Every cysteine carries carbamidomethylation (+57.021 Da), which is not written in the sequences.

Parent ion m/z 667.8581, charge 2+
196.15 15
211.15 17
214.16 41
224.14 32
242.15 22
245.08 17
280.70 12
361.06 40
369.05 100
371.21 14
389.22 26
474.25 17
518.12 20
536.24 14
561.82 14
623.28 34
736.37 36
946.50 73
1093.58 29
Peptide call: QLFPLLSGW[+31.9898]NK (85%)
Mods: dioxidation on W9
Chemical formula: C63H95N15O17
Error: -1.0 ppm
Intensity explained: 59%
Backbone bonds with an ion: 5 of 10
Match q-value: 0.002
Precursor neutral mass: 1333.702 Da
Identified fragments:
946.50  y8
214.16  a2
736.37  y6
623.28  y5
224.14  b2-H2O
1093.58  y9
389.22  b3
242.15  b2
211.15  PL internal
371.21  b3-H2O
536.24  y4

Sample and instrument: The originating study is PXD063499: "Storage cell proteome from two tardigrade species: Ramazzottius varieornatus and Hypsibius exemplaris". Species in the dataset: Ramazzottius varieornatus and Hypsibius exemplaris. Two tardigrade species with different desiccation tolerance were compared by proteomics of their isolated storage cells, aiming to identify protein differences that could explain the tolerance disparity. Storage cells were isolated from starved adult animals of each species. Peptides were generated by digestion with trypsin. Instrument: Orbitrap Exploris 480, HCD.